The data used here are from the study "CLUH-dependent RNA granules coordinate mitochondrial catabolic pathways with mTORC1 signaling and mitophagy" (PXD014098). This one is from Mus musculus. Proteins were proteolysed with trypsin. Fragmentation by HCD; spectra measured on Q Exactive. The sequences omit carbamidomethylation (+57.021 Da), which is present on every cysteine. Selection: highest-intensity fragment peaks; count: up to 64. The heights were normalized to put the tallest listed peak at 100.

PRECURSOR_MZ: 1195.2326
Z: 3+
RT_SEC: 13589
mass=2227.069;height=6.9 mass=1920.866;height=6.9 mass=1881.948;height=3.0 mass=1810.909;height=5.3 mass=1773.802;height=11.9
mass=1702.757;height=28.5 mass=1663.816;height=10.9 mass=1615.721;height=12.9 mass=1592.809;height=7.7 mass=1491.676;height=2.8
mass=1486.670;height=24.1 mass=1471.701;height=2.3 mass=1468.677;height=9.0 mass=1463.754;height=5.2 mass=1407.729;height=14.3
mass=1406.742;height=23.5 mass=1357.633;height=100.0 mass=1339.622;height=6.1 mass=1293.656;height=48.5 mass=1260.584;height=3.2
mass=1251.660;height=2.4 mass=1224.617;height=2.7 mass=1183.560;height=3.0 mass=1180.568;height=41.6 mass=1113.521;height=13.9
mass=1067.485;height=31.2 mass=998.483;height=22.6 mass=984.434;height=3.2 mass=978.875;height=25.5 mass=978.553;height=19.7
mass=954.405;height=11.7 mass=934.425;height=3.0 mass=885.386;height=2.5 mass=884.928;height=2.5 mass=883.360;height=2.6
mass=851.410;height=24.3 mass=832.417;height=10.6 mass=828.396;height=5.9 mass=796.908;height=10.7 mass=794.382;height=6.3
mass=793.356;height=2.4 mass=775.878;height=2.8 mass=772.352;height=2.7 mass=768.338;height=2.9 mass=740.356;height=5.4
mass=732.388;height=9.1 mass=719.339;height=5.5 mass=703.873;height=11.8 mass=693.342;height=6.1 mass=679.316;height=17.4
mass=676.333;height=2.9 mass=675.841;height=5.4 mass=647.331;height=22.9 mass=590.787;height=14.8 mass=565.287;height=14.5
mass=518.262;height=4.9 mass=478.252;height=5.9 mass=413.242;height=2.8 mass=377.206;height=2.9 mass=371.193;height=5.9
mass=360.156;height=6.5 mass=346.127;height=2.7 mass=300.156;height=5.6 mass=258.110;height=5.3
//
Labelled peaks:
y3+ +TEK: 377.21
y4+ +T: 478.25
y5+ +S: 565.29
y6+ +Q: 693.34
y7+ +T: 794.38
y8+ +G: 851.41
y9+ +F: 998.48
y10+ +D: 1113.52
y11+ +F: 1260.58
y12+ +P: 1357.63
y12++: 679.32
y13+ +E: 1486.67
y14+ +E: 1615.72
y15+ +S: 1702.76
y16+ +A: 1773.80
y17+ +F: 1920.87
b7+: 768.34
b8+ +D: 883.36
b9+ +A: 954.41
b10+ +I: 1067.49
b11+ +L: 1180.57
b11++: 590.79
b12+ +I: 1293.66
b12++: 647.33
b13+ +L: 1406.74
b13++: 703.87
b14+ +G: 1463.75
b14++: 732.39
b15+ +E: 1592.81
b15++: 796.91
b16+ +A: 1663.82
b16++: 832.42
b17+ +F: 1810.91
b18+ +A: 1881.95
b21+ +SEE: 2227.07
y12-H2O+: 1339.62
y13-H2O+: 1468.68
int(GEA): 258.11
int(LDA): 300.16
int(SEE): 346.13
int(PFD): 360.16
int(LGEA): 371.19
int(LDAI): 413.24
Interpretation: AMEDAHLDAILILGEAFASEEPFDFGTQSTTEK - 0.99
PTMs: none | Elemental formula: C158H239N37O56S | Calculated monoisotopic mass: 3582.6712 Da | Matched intensity: 84% | Protein match: Atypical kinase COQ8A, mitochondrial (Coq8a, Q60936) | Residues: 551-583 | Taxon: Mus musculus | Precursor neutral mass: 3582.676 Da | Order not fixed by the main ion series: A1-L7, T31-K33